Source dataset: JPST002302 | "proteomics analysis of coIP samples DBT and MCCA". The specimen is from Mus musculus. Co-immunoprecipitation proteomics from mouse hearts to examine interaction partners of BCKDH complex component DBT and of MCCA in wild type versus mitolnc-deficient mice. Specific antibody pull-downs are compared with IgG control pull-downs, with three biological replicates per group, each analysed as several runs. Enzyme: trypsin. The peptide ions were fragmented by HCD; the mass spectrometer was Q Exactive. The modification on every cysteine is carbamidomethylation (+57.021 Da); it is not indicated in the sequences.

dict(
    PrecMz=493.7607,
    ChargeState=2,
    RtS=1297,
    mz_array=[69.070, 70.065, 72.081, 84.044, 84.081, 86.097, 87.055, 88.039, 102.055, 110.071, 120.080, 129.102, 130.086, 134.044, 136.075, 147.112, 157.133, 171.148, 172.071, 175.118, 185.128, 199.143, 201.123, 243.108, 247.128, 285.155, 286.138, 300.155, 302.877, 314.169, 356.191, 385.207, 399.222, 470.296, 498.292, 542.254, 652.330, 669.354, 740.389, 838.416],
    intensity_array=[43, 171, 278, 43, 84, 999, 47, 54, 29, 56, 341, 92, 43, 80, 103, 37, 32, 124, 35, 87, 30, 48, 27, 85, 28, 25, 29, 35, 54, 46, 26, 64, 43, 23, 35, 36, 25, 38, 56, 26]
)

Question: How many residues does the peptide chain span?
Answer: 10 amino acid residues.

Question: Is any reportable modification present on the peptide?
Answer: Nope.

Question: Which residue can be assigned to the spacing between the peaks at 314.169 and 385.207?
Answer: The step is 71.038; alanine (A) has residue mass 71.037 and matches it.

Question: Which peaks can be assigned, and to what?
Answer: 134.044 is y1, 247.128 is y2, 199.143 is b2, 314.169 is b3, 385.207 is b4, 498.292 is b5, 669.354 is b7, 740.389 is b8, 300.155 is y3-H2O, 652.330 is b7-NH3, 171.148 is a2, 470.296 is a5, 157.133 is internal-AL-CO, 172.071 is internal-GN, 185.128 is internal-AL, 243.108 is internal-GNA, 285.155 is internal-LGN, 286.138 is internal-VDA, 356.191 is internal-ALGN, 399.222 is internal-VDAL, 72.081 is immonium V, 86.097 is immonium L/I, 87.055 is immonium N, 88.039 is immonium D

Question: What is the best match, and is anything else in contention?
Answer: VVDALGNAID
Assignment confidence: very strong